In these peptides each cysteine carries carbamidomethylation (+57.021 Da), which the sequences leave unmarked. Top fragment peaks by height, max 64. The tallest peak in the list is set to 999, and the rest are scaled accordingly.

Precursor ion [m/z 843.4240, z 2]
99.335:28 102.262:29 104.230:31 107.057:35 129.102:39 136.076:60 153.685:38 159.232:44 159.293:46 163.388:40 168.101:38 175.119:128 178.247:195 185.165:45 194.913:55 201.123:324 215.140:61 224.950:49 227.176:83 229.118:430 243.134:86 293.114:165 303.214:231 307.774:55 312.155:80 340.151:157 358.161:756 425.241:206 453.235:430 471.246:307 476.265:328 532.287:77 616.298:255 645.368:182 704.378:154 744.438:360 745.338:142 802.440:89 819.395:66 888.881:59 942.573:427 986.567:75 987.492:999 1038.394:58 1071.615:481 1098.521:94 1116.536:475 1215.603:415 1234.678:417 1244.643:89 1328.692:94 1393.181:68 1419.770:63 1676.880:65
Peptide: DLEIVEPADLDGMLR, 99%
Modifications: none; Precursor mass error: -0.4 ppm; Matched intensity: 54%; Bonds covered: 9 of 14; Observed mass: 1684.833 Da; Order not shown by the fragments: D1-L2, P7-A8, L10-D11, G12-L14
Explained peaks:
175.119	y1+
201.123	a2+
215.140	int. LE-CO
229.118	b2+
243.134	int. LE
340.151	b3-H2O+
358.161	b3+
453.235	b4-H2O+
471.246	b4+
476.265	y4+
704.378	y6+
819.395	y7+
987.492	y9+
1098.521	y10-H2O+
1116.536	y10+
1215.603	y11+
1328.692	y12+

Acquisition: The sample is from Prevotella intermedia ATCC 25611 = DSM 20706. Sample conditions: strain: ATCC 25611. The digest was prepared with trypsin. Tandem mass spectra were obtained on Orbitrap Fusion Lumos by means of HCD fragmentation.